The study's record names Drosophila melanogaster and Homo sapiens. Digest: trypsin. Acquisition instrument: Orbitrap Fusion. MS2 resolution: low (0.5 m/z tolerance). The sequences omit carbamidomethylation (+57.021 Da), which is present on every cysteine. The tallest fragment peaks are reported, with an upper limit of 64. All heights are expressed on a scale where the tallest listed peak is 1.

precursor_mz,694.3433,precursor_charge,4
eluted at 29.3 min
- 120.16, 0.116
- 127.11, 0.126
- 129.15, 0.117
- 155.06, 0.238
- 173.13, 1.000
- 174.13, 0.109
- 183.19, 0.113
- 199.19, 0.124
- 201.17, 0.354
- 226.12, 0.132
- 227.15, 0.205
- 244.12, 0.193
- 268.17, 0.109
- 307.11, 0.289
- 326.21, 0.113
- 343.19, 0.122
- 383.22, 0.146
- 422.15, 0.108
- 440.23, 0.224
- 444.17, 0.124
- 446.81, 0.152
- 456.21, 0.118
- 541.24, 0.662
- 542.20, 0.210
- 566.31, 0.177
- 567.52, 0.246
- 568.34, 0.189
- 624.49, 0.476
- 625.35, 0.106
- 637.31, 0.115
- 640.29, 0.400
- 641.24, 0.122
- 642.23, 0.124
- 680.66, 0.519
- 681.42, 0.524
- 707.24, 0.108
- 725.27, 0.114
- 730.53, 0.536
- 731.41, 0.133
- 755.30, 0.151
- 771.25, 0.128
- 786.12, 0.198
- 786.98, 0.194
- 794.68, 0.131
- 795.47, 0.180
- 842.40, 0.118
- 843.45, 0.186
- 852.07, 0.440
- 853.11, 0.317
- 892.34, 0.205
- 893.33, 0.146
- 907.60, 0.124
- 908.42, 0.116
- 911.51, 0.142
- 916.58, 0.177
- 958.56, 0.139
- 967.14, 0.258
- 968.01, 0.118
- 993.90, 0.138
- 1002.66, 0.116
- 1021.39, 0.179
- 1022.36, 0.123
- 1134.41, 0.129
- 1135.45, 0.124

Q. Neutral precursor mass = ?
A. 2773.344 Da, obtained as 4 × (m/z − 1.00728).

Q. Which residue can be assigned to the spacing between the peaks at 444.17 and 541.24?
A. They sit 97.07 apart, and that matches proline (P) (residue mass 97.05).

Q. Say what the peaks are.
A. a2 = 173.13 | y4 = 541.24 | y12++ = 730.53 | y10++ = 624.49 | y14++ = 852.07 | y5 or b7 = 640.29 | b2 = 201.17 | y2 = 307.11 | y16++ = 967.14 | a5 = 440.23 | y4 M+1 = 542.20 | y7 = 892.34 | y8 = 1021.39 | y15++ = 916.58 | y7++ = 446.81 | y6 = 755.30 | y7 M+1 = 893.33 | y9 = 1134.41 | b8 = 771.25 | y3 = 444.17 | y15-H2O++ = 907.60 | y8 M+1 = 1022.36 | b9 = 842.40 | y17++ = 1002.66

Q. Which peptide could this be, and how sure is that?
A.
- SLGPLGDMATENEVILLEHDVPHCK [high]

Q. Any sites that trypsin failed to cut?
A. Missed sites: 0.